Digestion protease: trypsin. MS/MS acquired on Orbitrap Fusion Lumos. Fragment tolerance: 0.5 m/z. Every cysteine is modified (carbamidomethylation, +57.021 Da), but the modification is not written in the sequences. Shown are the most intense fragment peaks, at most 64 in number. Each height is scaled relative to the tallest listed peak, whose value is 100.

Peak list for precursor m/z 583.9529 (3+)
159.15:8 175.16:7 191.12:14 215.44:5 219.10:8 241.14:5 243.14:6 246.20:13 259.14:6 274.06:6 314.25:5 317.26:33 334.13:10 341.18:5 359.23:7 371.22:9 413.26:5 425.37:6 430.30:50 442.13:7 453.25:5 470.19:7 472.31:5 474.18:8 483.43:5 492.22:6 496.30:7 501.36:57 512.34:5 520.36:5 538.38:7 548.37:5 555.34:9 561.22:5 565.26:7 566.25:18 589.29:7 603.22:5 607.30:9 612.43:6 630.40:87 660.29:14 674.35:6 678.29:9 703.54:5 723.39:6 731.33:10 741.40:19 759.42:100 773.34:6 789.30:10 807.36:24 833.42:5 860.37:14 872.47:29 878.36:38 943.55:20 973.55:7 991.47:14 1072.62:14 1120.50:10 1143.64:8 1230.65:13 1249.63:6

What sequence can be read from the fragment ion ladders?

The precursor at m/z 583.9529 with charge 3+ has a neutral mass of 1748.837 Da.

Reading from the C-terminal end, the y series starts at water plus a proton (19.018):
y1 175.16: +156.14 = R
y2 246.20: +71.04 = A
y3 317.26: +71.06 = A
y4 430.30: +113.04 = L/I
y5 501.36: +71.06 = A
y6 630.40: +129.04 = E
y7 759.42: +129.02 = E
y8 872.47: +113.05 = L/I
y9 943.55: +71.08 = A
y10 1072.62: +129.07 = E
y11 1143.64: +71.02 = A
y12 1230.65: +87.01 = S
Intact peptide (MH+) less the final y ion: 519.19 = a gap, left open

Beginning at a proton (1.007), read the b ions from the N-terminus:
b2 219.10: +218.09 = perhaps A + F, or A + M(+15.99), or M + S (order unknown)
b3 334.13: +115.03 = D
b4 520.36: +186.23 = W
b5 607.30: +86.94 = S
b6 678.29: +70.99 = A
b7 807.36: +129.07 = E
b8 878.36: +71.00 = A
b9 991.47: +113.11 = L/I
b10 1120.50: +129.03 = E
b11 1249.63: +129.13 = E

Result: <218.09>DWSAEALEEALAAR, incomplete where a mass is shown. L = Leu or Ile.

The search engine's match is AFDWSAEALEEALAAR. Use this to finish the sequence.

Gap 218.09 -> AF (218.106)
Its calculated mass is 1748.837 Da, and the precursor gives 1748.837.

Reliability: near certain, 99%
Peak labels: 175.16 y1, 246.20 y2, 317.26 y3, 430.30 y4, 501.36 y5, 630.40 y6, 759.42 y7, 872.47 y8, 943.55 y9, 472.31 y9++, 1072.62 y10, 1143.64 y11, 1230.65 y12, 219.10 b2, 334.13 b3, 520.36 b4, 607.30 b5, 678.29 b6, 807.36 b7, 878.36 b8, 991.47 b9, 496.30 b9++, 1120.50 b10, 1249.63 b11, 413.26 y4-NH3, 612.43 y6-H2O, 741.40 y7-H2O, 589.29 b5-H2O, 660.29 b6-H2O, 789.30 b7-H2O, 860.37 b8-H2O, 973.55 b9-H2O, 191.12 a2, 492.22 a4, 159.15 imm. W